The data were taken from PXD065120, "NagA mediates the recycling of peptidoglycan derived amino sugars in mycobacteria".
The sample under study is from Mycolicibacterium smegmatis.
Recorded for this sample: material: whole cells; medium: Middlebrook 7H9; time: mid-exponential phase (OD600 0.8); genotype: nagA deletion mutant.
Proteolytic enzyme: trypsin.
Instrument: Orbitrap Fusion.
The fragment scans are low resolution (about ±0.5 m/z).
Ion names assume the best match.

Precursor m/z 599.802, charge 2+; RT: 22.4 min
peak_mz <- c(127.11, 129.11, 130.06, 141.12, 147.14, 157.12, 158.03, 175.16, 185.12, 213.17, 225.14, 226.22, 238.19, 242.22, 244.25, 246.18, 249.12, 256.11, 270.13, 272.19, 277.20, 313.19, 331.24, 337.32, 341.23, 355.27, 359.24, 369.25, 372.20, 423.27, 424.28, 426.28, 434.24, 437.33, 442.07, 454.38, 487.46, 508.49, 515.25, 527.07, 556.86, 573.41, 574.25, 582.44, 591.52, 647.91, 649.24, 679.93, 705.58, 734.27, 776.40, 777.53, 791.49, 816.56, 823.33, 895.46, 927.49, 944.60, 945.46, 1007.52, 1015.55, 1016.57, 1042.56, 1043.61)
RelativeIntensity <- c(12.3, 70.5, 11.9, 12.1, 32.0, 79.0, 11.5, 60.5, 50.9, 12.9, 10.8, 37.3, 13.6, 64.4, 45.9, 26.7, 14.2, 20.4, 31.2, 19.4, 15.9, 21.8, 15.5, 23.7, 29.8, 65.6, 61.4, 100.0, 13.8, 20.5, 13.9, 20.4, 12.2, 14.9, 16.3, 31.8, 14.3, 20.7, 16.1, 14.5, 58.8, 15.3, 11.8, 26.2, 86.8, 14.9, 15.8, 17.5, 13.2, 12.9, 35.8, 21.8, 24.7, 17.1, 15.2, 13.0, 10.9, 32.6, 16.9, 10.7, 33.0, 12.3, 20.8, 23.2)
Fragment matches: {"y(1) +R": 175.16, "y(6)": 776.40, "y(8) +HE": 1042.56, "b(3) +RHE": 423.27, "b(5) +PE": 649.24, "b(7) +VF": 895.46, "y(1)-H2O": 157.12, "y(3)-NH3": 434.24, "b(2)-NH3": 277.20, "b(8)-NH3": 1007.52, "a(1)": 129.11, "y(6)+i": 777.53}
Proposed peptide: RHEPEVFER
Confidence: 98%
Molecular formula: C52H79N17O16
Intensity explained: 22%
Bonds covered: 5 of 8
Precursor neutral mass: 1197.589 Da